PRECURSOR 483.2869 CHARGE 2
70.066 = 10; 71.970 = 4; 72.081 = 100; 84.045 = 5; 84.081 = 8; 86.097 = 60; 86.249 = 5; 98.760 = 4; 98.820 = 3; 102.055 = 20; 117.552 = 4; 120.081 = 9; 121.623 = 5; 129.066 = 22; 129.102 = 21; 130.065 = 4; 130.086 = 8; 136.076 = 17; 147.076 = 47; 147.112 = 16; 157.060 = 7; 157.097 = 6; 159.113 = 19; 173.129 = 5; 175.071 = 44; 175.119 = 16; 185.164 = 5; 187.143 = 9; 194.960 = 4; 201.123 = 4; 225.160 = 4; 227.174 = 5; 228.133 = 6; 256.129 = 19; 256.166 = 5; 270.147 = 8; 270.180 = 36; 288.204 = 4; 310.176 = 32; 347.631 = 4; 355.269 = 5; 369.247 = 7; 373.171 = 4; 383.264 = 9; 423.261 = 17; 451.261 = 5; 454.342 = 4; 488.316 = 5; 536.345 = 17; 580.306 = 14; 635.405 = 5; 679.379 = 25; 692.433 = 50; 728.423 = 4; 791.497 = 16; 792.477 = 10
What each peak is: 147.112 is y1 | 310.176 is y2 | 423.261 is y3 | 536.345 is y4 | 635.405 is y5 | 692.433 is y6 | 791.497 is y7 | 175.071 is b2 | 129.102 is y1-H2O | 130.086 is y1-NH3 | 157.060 is b2-H2O | 256.129 is b3-H2O | 147.076 is a2 | 157.097 is internal VG | 227.174 is internal LL | 256.166 is internal VGV | 270.180 is internal GVL | 369.247 is internal VGVL | 383.264 is internal GVLL | 72.081 is imm V | 84.081 is imm K-NH3 | 86.097 is imm L/I | 136.076 is imm Y
Call: SSVGVLLYK
Probability: 0.99
Other contenders: -
Formula: C45H76N10O13 | Calculated monoisotopic mass: 964.5593 Da | Explained intensity: 68% | Cleavages seen: 7 of 8 | Neutral mass: 964.559 Da

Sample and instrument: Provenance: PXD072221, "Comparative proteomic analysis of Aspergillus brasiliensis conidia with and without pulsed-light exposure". The material is from Aspergillus brasiliensis CBS 101740. Sample conditions: strain: CBS 101740; material: conidia; treatment: untreated control; dose: 0 J/cm2. Digestion was done with trypsin. The experiment used Q Exactive HF as its mass spectrometer.